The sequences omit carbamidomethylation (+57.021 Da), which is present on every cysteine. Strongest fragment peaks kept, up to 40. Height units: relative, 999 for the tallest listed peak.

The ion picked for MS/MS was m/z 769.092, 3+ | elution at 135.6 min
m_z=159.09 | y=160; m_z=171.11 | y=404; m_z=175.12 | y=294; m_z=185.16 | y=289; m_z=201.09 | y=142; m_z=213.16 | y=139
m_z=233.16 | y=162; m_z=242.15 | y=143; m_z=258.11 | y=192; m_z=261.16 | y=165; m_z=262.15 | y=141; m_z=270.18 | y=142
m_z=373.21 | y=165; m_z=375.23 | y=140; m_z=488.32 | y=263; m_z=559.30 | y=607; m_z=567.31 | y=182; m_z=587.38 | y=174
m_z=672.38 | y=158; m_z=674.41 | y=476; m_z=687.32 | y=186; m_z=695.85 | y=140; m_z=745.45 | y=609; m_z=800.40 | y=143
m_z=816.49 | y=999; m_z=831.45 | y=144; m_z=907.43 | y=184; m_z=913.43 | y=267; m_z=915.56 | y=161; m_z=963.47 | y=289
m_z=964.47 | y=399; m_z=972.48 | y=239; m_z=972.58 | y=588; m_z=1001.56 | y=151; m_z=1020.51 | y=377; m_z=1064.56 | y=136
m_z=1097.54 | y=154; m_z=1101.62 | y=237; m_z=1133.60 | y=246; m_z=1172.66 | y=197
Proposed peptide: AVAQNSQHALLAEGVAASVLLSR
Certainty: 0.99
Modifications: none; Formula: C99H169N31O32; Explained intensity: 65%; Bonds covered: 16 of 22; Protein: GCN1 activator of EIF2AK4 (GCN1, A0A671VTA2); Observed mass: 2304.254 Da
Annotated peaks: 171.11 = b2; 175.12 = y1; 185.16 = internal-VL-CO; 201.09 = internal-AE; 213.16 = internal-VL; 242.15 = b3; 258.11 = internal-AEG; 262.15 = y2; 375.23 = y3; 488.32 = y4; 567.31 = b11++; 587.38 = y5; 674.41 = y6; 695.85 = b14++; 745.45 = y7; 816.49 = y8; 907.43 = b9; 915.56 = y9; 972.58 = y10; 1020.51 = b10; 1101.62 = y11; 1133.60 = b11; 1172.66 = y12

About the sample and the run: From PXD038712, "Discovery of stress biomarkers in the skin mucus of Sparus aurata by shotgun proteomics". The sample under study is from Sparus aurata. Recorded for this sample: material: skin mucus; treatment: hypoxia. Cleaved with trypsin. What were the spectra measured on? Q Exactive.